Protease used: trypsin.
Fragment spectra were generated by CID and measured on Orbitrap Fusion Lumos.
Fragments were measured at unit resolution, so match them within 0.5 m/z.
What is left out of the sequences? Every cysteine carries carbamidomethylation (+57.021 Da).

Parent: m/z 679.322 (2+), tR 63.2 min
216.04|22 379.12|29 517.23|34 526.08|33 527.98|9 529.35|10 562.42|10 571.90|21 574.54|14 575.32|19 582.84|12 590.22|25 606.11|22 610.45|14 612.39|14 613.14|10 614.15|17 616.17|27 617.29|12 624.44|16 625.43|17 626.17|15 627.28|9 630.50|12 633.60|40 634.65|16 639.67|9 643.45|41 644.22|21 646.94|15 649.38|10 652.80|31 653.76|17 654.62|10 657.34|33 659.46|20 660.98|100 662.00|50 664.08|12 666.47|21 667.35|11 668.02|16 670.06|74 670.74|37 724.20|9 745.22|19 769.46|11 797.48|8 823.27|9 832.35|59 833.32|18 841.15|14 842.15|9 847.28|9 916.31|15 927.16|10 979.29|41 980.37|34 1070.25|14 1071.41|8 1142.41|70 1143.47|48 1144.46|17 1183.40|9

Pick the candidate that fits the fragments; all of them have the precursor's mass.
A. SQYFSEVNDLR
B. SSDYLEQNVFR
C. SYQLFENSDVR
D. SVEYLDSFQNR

A, that is, SQYFSEVNDLR.

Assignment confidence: very high, 99%
Matched peaks: 517.23 = y4 | 616.17 = y5 | 745.22 = y6 | 832.35 = y7 | 979.29 = y8 | 1142.41 = y9 | 571.90 = y9(2+) | 216.04 = b2 | 379.12 = b3 | 526.08 = b4 | 841.15 = b7 | 1070.25 = b9 | 1183.40 = b10 | 724.20 = b6-H2O | 823.27 = b7-H2O | 670.06 = precursor-H2O(2+) | 617.29 = y5 M+1 | 833.32 = y7 M+1 | 842.15 = b7 M+1 | 1071.41 = b9 M+1 | 1143.47 = y9 M+1